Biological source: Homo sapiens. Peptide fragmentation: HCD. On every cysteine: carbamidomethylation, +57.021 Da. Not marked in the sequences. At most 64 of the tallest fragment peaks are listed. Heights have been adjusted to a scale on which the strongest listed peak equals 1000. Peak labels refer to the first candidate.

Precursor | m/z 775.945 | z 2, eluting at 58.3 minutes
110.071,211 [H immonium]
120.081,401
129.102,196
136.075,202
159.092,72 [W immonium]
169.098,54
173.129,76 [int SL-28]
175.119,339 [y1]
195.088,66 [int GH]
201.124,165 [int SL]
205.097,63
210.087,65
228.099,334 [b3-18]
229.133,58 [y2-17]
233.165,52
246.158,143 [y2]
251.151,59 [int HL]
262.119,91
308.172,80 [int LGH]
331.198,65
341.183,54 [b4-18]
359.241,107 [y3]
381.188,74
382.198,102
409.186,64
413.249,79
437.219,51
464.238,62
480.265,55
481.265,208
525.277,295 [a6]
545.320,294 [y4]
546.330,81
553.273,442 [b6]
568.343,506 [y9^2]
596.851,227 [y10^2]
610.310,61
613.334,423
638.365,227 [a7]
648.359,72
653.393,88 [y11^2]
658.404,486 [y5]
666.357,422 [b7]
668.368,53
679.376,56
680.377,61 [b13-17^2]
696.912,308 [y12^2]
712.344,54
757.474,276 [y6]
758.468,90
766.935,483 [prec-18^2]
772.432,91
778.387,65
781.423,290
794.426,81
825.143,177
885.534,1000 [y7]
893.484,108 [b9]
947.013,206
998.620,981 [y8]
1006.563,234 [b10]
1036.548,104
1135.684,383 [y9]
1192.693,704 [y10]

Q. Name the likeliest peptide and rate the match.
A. {"GTSLGHLQVLWLAR": "high, 99%"}

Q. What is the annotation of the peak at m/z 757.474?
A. Ion y6 is the peak at m/z 757.474: the last 6 residues (VLWLAR), charge 1+.

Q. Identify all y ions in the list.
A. y1, y2, y3, y4, y5, y6, y7, y8, y9, y10, y11 and y12.